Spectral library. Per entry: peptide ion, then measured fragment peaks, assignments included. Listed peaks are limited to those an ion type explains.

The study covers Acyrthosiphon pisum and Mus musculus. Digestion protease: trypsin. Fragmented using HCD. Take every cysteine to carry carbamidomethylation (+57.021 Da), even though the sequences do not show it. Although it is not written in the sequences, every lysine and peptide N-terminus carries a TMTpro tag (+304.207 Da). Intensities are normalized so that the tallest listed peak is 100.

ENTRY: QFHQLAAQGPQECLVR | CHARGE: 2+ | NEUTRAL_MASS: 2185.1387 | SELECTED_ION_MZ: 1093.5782
m/z	I	Annotation
110.071	14	imm. H
175.119	52	y1
285.134	6	internal FH
305.215	19	whole tag
387.271	6	y3
405.278	22	a1
413.193	7	internal FHQ
433.273	100	b1
547.302	27	y4
552.347	23	a2
580.342	57	b2
676.345	8	y5
689.406	35	a3
717.400	69	b3
817.464	18	a4
820.429	6	b12^2
845.459	78	b4
884.431	6	y7-NH3
900.445	6	b13^2
901.456	26	y7
930.546	10	a5
941.450	10	y8-NH3
958.479	61	y8
958.548	45	b5
1029.583	43	b6
1069.510	11	y9-NH3
1084.576	8	precursor-H2O^2
1085.067	42	precursor-NH3^2
1086.537	39	y9
1100.618	29	b7
1157.574	67	y10
1228.600	78	y11
1285.700	9	b9
1341.695	84	y12
1451.746	9	y13-H2O
1452.730	18	y13-NH3
1469.754	74	y13
1589.791	8	y14-NH3
1606.813	62	y14
1639.849	6	b12
1753.881	50	y15
END
Confidence: secure

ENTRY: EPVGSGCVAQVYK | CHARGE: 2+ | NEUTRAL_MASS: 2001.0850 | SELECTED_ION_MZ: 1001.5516
m/z	I	Annotation
136.076	9	imm. Y
305.214	22	whole tag
406.262	21	a1
434.257	100	b1
451.320	47	y1
602.383	11	a3
614.383	55	y2
630.378	26	b3
687.397	8	b4
713.452	27	y3
774.428	11	b5
784.922	10	y12^2
841.511	20	y4
912.548	34	y5
991.482	13	b7
1011.616	12	y6
1090.551	16	b8
1161.589	20	b9
1228.668	11	y8
1289.649	26	b10
1372.720	23	y10
1388.721	19	b11
1568.842	43	y12
END
Confidence: secure